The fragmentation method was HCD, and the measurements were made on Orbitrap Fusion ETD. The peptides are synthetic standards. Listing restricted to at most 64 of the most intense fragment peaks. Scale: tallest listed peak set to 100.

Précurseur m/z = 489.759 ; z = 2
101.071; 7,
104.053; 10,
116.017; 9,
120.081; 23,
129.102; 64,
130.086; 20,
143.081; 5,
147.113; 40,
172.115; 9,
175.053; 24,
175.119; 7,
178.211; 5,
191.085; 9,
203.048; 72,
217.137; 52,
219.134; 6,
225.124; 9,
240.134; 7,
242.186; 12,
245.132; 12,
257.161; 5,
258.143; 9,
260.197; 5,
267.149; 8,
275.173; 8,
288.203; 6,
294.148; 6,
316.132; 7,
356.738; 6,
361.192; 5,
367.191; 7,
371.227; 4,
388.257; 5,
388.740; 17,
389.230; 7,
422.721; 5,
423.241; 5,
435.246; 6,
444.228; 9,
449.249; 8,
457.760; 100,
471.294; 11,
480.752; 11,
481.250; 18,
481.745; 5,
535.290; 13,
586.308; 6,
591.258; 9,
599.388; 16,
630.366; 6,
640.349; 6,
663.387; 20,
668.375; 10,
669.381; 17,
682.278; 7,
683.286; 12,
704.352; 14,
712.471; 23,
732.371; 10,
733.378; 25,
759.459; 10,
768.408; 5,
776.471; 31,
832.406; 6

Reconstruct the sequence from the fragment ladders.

Precursor (2+) at m/z 489.759: neutral mass 977.503 Da.

The y series goes from the C-terminus, and its starting value is water plus a proton (19.018):
y1 147.113: +128.095 = K
y2 275.173: +128.060 = Q
y3 388.257: +113.084 = L/I
y4 535.290: +147.033 = M(+15.99)
y5 663.387: +128.097 = K
y6 776.471: +113.084 = L/I
Remainder from the last y ion to MH+: 202.04 = a gap, perhaps D + S

b series, N-terminal residue first, counted from a proton (1.007):
b(n) 203.048: +202.041 = a gap, perhaps D + S
b(n) 316.132: +113.084 = L/I
b(n) 444.228: +128.096 = K
b(n) 591.258: +147.030 = M(+15.99)
b(n) 704.352: +113.094 = L/I
b(n) 832.406: +128.054 = Q
Remainder from the last b ion to MH+ minus water: 128.09 = K

Sequence with mass gaps: [gap 202.041]LKM(ox)LQK. Leu and Ile weigh the same, so both are written L.

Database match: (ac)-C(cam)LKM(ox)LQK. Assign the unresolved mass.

The gap of 202.041 is (ac)-C(cam), calculated 202.041.
Whole peptide: calculated 977.504 Da, measured 977.503.

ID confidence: 90%
Identified fragments: 101.07 imm(Q), 104.05 imm(M), 129.10 y1-18, 130.09 y1-17, 147.11 y1, 175.05 a1, 203.05 b1, 257.16 y2-18, 258.14 y2-17, 275.17 y2, 316.13 b2, 356.74 y6-64^2, 371.23 y3-17, 388.26 y3, 388.74 y6^2, 444.23 b3, 457.76 parent-64^2, 471.29 y4-64, 480.75 parent-18^2, 481.25 parent-17^2, 535.29 y4, 591.26 b4, 599.39 y5-64, 640.35 b5-64, 663.39 y5, 704.35 b5, 712.47 y6-64, 768.41 b6-64, 776.47 y6, 832.41 b6